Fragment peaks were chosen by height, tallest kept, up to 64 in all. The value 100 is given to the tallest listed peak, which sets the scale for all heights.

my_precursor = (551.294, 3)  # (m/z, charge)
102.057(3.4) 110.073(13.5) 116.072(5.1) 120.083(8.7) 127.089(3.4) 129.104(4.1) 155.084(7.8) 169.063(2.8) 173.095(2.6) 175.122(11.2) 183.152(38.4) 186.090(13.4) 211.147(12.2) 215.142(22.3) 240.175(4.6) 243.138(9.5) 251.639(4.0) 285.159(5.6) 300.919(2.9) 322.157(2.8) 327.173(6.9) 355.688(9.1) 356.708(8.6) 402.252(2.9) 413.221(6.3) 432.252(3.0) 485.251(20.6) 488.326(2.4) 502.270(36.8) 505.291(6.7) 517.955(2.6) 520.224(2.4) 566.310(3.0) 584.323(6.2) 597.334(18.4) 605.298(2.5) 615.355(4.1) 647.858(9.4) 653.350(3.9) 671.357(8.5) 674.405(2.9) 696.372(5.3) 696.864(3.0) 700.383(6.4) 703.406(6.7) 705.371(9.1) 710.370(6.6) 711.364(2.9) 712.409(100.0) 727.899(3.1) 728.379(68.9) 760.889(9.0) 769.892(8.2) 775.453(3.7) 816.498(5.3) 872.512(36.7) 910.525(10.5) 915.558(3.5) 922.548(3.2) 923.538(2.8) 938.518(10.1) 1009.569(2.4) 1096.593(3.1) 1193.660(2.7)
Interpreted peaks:
y1: 175.122
y4: 488.326
y5: 674.405
y6: 775.453
y7: 872.512
y8: 1009.569
y8 2+: 505.291
y9: 1096.593
y10: 1193.660
y10 2+: 597.334
y11 2+: 647.858
y12 2+: 705.371
y13 2+: 769.892
b2: 243.138
y12-H2O 2+: 696.372
y12-NH3 2+: 696.864
y13-H2O 2+: 760.889
a2: 215.142
int PSH: 322.157
E immonium: 102.057
H immonium: 110.073
Match: IEDTPSHPTWLVTR (confidence 99%)
Formula: C74H114N20O23
Calculated mass: 1650.8366 Da
Matched intensity: 28%
Cleavages seen: 11 of 13
Protein: Transcriptional regulatory protein WalR (walR, A0A1D2KJT5)
Protein positions: 210-223
Protein's organism: Brochothrix thermosphacta
Observed mass: 1650.860 Da
Order not fixed by the main ion series: L11-T13
Probable second peptide in the scan: RAGAEVSGPIPLPTER/3 at m/z 550.65, with b5 485.251, y4 502.270, b6 584.323, y5 615.355, b7 671.357, y6 712.409, b8 728.379, y8 922.548, b10 938.518

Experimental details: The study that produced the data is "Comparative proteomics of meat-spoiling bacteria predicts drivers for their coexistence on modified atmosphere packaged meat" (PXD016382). Conditions of this sample: material: bacterial cells; medium: meat simulation medium; time: exponential growth phase. enzyme=trypsin. Run on Q Exactive HF-X, fragmented with HCD.